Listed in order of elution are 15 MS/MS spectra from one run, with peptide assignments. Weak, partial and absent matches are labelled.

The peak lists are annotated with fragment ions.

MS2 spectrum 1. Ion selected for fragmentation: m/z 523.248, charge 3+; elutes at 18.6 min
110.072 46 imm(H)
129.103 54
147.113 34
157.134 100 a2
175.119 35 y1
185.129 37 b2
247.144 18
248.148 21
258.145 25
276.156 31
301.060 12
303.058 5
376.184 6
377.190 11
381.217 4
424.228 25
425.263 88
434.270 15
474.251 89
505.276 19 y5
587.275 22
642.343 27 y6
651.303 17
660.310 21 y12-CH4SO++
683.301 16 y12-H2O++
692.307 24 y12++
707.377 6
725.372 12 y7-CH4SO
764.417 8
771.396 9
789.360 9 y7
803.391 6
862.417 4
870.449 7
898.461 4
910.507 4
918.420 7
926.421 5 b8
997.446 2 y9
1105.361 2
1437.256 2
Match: ALEQEAHM[+15.9949]HSTAAR (probable, 90%)

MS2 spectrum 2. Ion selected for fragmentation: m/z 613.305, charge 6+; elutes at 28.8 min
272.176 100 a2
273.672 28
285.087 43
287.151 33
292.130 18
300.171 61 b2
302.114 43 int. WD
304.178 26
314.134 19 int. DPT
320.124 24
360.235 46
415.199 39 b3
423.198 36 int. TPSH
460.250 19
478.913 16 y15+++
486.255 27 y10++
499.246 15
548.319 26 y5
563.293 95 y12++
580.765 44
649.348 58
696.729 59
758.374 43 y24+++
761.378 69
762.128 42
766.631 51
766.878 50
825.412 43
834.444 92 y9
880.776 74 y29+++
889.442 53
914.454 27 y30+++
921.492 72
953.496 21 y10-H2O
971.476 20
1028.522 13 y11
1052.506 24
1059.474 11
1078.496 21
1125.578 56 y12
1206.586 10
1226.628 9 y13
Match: IWDPTPSHTPAGAATPGRGDTPGHATPGHGGATSSARK (probable, 90%)

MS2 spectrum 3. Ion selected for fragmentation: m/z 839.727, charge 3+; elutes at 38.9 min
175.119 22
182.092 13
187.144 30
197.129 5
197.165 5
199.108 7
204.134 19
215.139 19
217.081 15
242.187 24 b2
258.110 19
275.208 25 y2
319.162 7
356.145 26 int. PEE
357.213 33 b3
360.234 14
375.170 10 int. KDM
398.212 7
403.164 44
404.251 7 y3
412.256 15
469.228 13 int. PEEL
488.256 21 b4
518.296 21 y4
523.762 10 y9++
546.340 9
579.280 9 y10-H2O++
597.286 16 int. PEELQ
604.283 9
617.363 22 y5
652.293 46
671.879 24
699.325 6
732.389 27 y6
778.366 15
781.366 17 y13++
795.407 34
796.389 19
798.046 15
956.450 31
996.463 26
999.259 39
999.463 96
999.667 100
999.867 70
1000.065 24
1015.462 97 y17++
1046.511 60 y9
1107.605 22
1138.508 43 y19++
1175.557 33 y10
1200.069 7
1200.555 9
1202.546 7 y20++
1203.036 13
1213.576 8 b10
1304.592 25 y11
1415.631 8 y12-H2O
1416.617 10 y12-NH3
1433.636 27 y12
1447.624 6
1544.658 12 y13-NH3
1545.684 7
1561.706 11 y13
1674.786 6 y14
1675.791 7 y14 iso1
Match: IKDMPEELQEEEGQEDVNEKK (secure, 99%)

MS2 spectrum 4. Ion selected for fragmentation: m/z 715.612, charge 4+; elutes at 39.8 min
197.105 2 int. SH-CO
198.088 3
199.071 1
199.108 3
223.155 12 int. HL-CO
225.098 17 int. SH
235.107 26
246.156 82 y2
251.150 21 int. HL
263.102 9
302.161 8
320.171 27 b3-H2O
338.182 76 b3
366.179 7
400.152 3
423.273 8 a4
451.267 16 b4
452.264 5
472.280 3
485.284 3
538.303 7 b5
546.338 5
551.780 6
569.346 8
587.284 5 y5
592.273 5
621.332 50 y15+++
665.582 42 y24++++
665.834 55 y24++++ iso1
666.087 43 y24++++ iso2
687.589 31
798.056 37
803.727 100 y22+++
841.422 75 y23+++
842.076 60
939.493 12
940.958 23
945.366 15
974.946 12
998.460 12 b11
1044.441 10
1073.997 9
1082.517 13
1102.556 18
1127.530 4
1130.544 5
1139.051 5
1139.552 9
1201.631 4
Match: ISHLSGSGSGDERVAFVNFRRPEDAR (uncertain, 60%) / other (uncertain, 40%)
Likely also present: HYNEEGSQVYNDAHILEK, 3+, precursor 716.00. Ions: y8 (939.493), b8 (945.366), b9 (1044.441), y9 (1102.556)

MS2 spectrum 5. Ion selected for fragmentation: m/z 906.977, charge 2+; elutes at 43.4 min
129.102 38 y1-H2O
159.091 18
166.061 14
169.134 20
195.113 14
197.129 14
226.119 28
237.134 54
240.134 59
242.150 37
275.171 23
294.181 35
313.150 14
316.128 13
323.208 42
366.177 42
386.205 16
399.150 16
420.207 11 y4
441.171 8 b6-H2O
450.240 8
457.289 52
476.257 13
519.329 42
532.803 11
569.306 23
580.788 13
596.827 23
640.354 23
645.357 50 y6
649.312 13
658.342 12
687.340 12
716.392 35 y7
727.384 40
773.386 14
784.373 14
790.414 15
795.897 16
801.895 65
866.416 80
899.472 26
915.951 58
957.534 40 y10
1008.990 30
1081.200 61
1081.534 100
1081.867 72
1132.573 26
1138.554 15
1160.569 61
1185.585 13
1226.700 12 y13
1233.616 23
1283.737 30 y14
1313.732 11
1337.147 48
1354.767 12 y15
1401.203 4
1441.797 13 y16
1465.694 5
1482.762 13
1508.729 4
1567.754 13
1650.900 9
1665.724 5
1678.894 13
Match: AGDGASAGGLVAAVAPKGSEK (probable, 90%)

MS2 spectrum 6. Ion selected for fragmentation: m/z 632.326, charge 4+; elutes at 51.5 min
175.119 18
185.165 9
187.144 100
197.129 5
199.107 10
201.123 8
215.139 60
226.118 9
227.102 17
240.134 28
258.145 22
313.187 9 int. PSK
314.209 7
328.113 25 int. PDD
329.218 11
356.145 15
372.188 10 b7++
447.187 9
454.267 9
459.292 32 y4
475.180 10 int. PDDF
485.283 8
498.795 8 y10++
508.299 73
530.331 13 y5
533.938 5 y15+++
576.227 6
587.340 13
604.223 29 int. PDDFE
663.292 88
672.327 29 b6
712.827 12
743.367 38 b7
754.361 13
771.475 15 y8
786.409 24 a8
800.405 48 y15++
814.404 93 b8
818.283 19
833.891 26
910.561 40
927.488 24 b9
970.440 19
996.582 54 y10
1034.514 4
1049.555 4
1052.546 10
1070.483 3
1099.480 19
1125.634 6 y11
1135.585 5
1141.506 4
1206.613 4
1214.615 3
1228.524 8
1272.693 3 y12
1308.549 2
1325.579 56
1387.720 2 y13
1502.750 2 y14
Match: RVGETEAALPDDFEPQGALAPSKK (secure, 99%)
Likely also present: TLVSAVPEESEMDPHVR, 3+, precursor 632.64. Ions: y1 (175.119), b2 (215.139), b3 (314.209), y4 (508.299), y6 (754.361), y8 (970.440), y9 (1099.480), y10 (1228.524), y11 (1325.579)

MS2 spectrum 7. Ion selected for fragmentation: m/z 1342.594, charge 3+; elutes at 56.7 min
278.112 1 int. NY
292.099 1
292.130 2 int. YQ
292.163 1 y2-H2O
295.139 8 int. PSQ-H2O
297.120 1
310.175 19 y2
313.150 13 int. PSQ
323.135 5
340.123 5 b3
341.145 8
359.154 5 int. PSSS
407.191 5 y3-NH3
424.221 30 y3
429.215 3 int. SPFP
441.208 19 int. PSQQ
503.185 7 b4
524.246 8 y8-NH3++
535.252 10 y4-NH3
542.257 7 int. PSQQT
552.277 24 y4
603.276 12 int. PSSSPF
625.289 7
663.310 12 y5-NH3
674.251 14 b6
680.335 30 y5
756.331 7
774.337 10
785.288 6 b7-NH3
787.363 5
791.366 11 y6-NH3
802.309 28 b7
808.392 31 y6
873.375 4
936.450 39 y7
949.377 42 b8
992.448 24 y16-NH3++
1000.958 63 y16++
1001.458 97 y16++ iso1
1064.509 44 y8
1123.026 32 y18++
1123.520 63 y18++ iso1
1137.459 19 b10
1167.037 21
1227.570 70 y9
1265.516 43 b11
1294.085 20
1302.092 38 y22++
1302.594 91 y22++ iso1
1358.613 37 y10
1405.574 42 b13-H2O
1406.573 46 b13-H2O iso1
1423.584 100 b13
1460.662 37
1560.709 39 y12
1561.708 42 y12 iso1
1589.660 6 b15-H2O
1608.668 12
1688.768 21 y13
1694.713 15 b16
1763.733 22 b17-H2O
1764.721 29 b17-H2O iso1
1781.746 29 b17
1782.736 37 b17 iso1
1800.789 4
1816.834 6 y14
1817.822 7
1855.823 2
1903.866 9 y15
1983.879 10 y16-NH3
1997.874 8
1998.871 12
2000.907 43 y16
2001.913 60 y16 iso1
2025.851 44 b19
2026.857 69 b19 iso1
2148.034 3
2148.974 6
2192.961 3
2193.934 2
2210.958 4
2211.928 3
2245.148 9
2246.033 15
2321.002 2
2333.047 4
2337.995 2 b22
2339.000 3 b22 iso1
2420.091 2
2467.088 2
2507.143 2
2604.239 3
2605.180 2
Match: HDSYGNQFSTQGTPSSSPFPSQQTTMYQQQQQNYK (secure, 99%)

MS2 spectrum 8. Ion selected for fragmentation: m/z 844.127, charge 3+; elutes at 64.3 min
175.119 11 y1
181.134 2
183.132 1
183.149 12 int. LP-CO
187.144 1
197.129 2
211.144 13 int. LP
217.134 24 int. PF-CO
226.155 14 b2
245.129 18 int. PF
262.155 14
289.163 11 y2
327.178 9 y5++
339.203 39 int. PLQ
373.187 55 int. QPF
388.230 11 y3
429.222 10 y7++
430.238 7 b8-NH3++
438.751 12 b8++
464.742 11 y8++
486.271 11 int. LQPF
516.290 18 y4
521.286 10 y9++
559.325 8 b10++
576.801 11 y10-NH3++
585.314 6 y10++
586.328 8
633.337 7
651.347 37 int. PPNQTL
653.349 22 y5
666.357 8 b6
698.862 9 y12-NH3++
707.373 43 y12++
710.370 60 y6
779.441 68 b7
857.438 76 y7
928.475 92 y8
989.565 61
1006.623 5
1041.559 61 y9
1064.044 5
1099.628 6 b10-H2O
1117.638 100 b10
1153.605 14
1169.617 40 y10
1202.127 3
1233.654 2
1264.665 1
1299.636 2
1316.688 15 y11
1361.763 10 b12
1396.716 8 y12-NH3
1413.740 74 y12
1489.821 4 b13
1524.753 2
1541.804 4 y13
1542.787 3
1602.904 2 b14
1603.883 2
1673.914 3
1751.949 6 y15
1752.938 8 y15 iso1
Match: KPPNQTLPLQPFQLAFGHQVNR (secure, 99%)

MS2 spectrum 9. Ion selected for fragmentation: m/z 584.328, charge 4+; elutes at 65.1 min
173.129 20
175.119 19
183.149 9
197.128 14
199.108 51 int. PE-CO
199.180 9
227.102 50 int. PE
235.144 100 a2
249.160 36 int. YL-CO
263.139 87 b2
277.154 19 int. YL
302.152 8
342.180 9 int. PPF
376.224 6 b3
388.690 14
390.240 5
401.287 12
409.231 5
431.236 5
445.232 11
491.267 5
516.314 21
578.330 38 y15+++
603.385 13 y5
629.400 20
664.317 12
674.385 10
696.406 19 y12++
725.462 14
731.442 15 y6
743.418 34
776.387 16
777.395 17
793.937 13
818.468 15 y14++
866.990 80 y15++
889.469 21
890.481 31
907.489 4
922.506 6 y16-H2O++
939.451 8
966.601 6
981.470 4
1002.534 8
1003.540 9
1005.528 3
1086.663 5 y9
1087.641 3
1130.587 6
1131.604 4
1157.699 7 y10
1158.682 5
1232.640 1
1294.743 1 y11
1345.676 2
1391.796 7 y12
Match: VYLPEPPFPHAELIQTNKLK (secure, 99%)

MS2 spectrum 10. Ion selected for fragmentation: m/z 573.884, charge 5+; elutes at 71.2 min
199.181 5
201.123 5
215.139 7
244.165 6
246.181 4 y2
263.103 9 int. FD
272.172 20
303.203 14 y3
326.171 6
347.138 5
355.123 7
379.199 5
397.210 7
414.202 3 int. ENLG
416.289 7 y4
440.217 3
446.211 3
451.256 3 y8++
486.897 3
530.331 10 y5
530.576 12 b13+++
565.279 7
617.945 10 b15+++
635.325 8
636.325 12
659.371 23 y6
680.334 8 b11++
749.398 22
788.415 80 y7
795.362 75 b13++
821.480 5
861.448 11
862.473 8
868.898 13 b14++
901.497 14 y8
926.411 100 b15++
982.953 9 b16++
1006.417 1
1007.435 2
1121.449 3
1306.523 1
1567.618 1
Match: KRPSFDDRLEDDDFDLIEENLGVK (probable, 90%)

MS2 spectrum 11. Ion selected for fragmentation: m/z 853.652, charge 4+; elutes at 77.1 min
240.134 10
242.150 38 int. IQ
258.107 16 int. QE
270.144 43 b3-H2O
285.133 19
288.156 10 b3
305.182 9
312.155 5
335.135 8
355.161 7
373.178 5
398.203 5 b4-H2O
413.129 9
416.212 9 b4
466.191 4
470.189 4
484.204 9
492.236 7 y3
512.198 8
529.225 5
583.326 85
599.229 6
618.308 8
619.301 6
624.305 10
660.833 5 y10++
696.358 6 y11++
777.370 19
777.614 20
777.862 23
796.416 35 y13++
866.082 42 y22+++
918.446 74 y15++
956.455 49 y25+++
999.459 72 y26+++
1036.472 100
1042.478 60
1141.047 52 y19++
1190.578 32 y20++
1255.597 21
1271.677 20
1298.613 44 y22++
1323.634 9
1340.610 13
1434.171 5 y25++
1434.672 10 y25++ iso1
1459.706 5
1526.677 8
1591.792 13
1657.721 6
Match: SSIQEDGVSEVSDKDEDSLASTRELIEMWR (probable, 90%)

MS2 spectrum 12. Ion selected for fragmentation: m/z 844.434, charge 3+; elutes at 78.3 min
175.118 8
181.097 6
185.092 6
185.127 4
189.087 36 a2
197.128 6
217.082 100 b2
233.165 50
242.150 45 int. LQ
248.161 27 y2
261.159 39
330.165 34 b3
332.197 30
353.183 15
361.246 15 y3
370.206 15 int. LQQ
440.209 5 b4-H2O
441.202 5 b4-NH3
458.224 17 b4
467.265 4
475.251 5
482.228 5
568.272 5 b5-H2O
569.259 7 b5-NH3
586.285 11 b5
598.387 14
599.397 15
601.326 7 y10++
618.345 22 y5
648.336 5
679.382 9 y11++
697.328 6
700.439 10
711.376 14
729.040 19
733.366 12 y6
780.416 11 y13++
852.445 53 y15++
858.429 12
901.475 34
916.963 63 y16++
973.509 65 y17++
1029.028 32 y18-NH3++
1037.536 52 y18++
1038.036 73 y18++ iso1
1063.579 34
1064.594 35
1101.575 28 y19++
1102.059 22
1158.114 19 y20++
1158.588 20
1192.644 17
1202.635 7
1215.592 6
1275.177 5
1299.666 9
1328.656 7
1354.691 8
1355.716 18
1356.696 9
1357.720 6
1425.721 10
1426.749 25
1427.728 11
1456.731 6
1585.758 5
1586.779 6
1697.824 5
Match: SELQQLEGSSDRILELDQELTK (secure, 99%)

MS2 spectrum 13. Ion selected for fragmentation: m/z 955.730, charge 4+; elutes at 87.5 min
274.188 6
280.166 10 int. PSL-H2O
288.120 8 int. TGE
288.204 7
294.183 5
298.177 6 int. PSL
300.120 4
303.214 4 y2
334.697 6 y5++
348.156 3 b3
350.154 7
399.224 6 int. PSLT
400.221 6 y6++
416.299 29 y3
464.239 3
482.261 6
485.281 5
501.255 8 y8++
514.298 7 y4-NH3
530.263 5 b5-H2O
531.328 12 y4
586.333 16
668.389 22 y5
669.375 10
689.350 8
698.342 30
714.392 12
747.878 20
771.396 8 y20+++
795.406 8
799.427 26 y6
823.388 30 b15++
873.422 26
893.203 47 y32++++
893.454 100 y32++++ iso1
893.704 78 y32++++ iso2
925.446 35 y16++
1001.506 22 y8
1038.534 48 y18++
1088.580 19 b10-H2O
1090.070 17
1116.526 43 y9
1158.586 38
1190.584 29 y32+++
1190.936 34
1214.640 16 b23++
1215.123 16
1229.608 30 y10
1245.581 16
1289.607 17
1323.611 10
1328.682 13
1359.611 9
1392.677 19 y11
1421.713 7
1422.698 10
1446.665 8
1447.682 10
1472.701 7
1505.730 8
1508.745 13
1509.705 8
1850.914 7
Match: SYPSLTTKVEESGEHVILGTGELYLDCVMHDLRK (probable, 90%)

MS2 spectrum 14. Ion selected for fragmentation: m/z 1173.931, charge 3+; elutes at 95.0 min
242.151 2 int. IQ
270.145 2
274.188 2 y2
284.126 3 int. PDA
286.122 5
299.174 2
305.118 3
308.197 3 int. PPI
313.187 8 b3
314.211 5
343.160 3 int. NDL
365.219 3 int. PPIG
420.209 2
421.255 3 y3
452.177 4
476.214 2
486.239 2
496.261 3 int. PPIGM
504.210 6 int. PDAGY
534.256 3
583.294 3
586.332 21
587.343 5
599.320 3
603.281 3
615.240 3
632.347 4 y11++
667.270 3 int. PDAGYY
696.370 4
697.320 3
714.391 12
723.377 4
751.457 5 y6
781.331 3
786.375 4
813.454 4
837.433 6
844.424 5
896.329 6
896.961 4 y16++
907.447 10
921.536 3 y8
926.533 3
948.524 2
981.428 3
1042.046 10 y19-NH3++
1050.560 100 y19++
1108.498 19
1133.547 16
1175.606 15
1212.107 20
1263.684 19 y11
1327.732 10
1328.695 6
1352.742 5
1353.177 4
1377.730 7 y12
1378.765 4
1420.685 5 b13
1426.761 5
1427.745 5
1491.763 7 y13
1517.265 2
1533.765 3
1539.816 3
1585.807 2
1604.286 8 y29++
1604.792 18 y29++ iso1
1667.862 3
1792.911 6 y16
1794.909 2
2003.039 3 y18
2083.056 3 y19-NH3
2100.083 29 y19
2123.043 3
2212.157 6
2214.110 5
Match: AIQPDAGYYNDLVPPIGMLNNPMNAVTTKFVR (probable, 90%)

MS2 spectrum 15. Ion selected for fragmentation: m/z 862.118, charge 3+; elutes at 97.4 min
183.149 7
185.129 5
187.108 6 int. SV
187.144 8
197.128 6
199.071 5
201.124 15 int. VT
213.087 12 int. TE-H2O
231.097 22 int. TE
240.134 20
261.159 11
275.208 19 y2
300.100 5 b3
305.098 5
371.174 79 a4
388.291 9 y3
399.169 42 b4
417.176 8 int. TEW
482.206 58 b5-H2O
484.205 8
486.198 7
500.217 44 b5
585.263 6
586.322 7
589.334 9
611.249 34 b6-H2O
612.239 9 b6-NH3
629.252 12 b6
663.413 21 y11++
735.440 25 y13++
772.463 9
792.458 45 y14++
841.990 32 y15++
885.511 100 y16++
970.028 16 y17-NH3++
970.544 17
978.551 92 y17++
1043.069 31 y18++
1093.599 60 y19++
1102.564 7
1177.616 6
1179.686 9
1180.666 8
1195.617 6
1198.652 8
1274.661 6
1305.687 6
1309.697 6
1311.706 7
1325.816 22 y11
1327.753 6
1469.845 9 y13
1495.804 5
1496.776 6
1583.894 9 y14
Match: [-17.0265]-QMGVTEWSVNGSPIDTLREILKK (secure, 99%)

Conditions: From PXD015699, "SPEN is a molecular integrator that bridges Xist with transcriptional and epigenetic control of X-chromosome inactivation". The biological source of the sample is Mus musculus. Conditions of this sample: material: nuclear extract; extract: GFP-trap immunoprecipitate. Proteolysis was carried out with trypsin. Mass spectrometer Q Exactive HF-X, fragmentation HCD.